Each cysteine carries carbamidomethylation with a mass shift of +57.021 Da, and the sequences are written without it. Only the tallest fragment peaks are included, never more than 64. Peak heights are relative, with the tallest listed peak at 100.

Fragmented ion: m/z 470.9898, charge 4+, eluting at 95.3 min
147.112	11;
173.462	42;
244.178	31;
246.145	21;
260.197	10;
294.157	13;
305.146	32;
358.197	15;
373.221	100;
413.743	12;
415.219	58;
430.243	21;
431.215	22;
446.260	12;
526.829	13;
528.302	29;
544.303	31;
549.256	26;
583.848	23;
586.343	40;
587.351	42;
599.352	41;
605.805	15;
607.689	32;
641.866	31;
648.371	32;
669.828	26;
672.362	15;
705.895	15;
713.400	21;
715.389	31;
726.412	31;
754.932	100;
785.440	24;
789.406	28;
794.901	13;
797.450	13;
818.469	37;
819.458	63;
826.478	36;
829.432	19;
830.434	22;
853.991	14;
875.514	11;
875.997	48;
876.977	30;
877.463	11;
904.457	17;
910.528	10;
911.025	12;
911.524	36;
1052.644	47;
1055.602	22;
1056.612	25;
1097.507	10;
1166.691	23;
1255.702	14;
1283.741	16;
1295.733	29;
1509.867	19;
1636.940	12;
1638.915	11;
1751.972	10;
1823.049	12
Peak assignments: 147.112 y1+, 294.157 z2+, 431.215 z3+, 544.303 z4+, 672.362 z5+, 785.440 z6+, 789.406 z13++, 305.146 c3+, 1097.507 c10+, 549.256 c10++, 605.805 c11++, 669.828 c12++, 794.901 c14++
Top hit: EGTDAHLPVCLQLHYK
How sure: 90%
Other candidates: none close
Formula: C83H129N23O25S; Precursor error: +2.7 ppm; Explained intensity: 16%; Bond coverage: 6 of 15; Source protein: Autophagy-related protein 2 homolog B (Atg2b, Q80XK6); Species: Mus musculus; Order taken from the database: E1-T3, D4-C10, Y15-K16

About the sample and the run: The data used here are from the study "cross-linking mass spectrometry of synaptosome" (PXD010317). Organism of origin: Mus musculus. Recorded for this sample: run type: fraction series; strain: C57BL/6; material: cerebellum; extract: synaptosome fraction; treatment: DSSO cross-linking; fraction: SCX fraction 18. Proteins were digested with trypsin. The peptide ions were fragmented by ETD; the mass spectrometer was LTQ Orbitrap Elite.